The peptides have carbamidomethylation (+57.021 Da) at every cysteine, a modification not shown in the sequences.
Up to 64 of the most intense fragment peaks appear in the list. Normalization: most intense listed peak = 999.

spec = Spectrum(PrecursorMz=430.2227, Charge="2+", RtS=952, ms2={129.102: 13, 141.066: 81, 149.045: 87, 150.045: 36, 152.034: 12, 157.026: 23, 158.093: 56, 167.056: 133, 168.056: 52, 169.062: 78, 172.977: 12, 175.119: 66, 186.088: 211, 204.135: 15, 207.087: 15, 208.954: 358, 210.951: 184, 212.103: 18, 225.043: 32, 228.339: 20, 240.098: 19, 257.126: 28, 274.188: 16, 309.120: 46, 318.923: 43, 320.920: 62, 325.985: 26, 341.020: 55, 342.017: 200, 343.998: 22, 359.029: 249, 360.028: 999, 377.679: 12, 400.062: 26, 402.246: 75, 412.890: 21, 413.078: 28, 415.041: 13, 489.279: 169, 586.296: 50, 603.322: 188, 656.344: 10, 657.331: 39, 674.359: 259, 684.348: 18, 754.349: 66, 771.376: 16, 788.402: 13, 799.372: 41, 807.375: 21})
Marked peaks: a2 at 158.09 | b2-NH3 at 169.06 | y1 at 175.12 | b2 at 186.09 | b3-NH3 at 240.10 | b3 at 257.13 | y2 at 274.19 | y4 at 402.25 | y5 at 489.28 | y6-NH3 at 586.30 | y6 at 603.32 | y7-H2O at 656.34 | y7-NH3 at 657.33 | y7 at 674.36 | y8-NH3 at 771.38 | y8 at 788.40
Peptide matches: {"ANANSGAVR": 0.99}
PTMs: none
Molecular formula: C33H58N14O13
Theoretical neutral mass: 858.4308 Da
Precursor error: +0.1 ppm
Share of listed intensity explained: 30%
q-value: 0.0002
From protein: PilC2 (pilC2, B6SE68)
Position in protein: 936-944
Protein's organism: Kingella kingae
Observed mass: 858.431 Da
Order taken from the database: G6-A7

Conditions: Sampled organism(s): Kingella kingae PYKK081. Experimental condition: strain: KK03; genotype: wild type; material: purified type IV pili; medium: chocolate agar. Proteolysis was carried out with trypsin. Tandem mass spectra were obtained on Orbitrap Exploris 480.